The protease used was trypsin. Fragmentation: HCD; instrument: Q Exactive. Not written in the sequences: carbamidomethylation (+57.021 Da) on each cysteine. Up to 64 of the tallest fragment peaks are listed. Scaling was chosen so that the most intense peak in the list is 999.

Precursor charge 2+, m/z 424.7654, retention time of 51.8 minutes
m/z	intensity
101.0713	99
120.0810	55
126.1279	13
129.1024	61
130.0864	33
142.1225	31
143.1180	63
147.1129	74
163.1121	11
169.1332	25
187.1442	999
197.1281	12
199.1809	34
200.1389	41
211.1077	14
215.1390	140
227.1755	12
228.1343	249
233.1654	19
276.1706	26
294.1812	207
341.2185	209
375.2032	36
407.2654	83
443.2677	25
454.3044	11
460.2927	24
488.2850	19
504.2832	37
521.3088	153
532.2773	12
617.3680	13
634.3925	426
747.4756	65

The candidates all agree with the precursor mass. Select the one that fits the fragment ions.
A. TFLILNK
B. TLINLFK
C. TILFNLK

Answer: B

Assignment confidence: firm, 99%
Explained peaks:
120.0810 → imm(F)
129.1024 → y1-H2O+
130.0864 → y1-NH3+
147.1129 → y1+
187.1442 → a2+
197.1281 → b2-H2O+
199.1809 → internal LI-CO
200.1389 → internal IN-CO
215.1390 → b2+
227.1755 → internal LI
228.1343 → internal IN
276.1706 → y2-H2O+
294.1812 → y2+
341.2185 → internal LIN
375.2032 → internal NLF
407.2654 → y3+
454.3044 → internal LINL
488.2850 → internal INLF
504.2832 → y4-NH3+
521.3088 → y4+
617.3680 → y5-NH3+
634.3925 → y5+
747.4756 → y6+